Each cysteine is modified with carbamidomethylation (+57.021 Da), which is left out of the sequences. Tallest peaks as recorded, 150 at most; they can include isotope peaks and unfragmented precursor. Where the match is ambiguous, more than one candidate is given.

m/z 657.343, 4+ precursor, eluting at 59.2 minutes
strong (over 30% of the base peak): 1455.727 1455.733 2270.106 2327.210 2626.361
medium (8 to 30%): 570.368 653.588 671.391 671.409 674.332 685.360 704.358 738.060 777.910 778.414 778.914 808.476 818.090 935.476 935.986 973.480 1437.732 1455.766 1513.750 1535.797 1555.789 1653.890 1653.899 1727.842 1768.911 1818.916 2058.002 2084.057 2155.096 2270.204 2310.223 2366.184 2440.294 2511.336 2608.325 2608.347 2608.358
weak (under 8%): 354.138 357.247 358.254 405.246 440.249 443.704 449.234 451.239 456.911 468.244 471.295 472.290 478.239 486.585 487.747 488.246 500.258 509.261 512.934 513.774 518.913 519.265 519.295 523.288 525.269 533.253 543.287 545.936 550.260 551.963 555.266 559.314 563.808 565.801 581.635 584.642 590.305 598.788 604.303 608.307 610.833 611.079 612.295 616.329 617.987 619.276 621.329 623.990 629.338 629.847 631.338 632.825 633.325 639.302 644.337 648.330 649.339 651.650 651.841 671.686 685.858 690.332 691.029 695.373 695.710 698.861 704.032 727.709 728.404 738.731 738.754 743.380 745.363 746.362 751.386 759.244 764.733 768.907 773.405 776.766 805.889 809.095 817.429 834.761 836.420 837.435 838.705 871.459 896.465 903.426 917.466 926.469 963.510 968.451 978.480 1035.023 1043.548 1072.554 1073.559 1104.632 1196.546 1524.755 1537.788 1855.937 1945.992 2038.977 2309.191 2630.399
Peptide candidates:
1) DAIDKTITDVVSHEFFHTVNPLK | 0.99
Theoretical neutral mass: 2625.3439 Da
Explained intensity: 47%
Bonds covered: 20 of 22
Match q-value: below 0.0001
Assigned peaks:
357.247,y3
456.911,y11+++
471.295,y4
478.239,b9-H2O++
525.269,b5-H2O
533.253,FFHT internal
543.287,b5
551.963,y14+++
570.368,y5
590.305,y15+++
610.833,y21++++
611.079,y21++++ isotope
616.329,y10++
621.329,b12-NH3++
623.990,y16+++
644.337,b6
671.409,y6
695.373,y18+++
695.710,y18+++ isotope
738.060,y19+++
768.907,y13-H2O++
777.910,y13++
808.476,y7
836.420,b15++
926.469,y16-H2O++
935.476,y16++
935.986,y16++ isotope
973.480,b9
978.480,b17++
1072.554,b10
1073.559,b10 isotope
1437.732,y12-H2O
1455.733,y12
1524.755,b14
1537.788,y13-NH3
1653.890,y14
1768.911,y15
1818.916,b16
2038.977,b18-H2O
2084.057,y18
2270.106,b20
2309.191,y20-H2O
2310.223,y20-NH3
2327.210,y20
2440.294,y21
2511.336,y22
2626.361,p

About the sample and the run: Biological source: Chryseobacterium nematophagum. Conditions of this sample: material: culture supernatant (secreted proteins); time: overnight culture; extract: TCA precipitation. Protease for the digest: trypsin. Tandem mass spectra were obtained on timsTOF HT.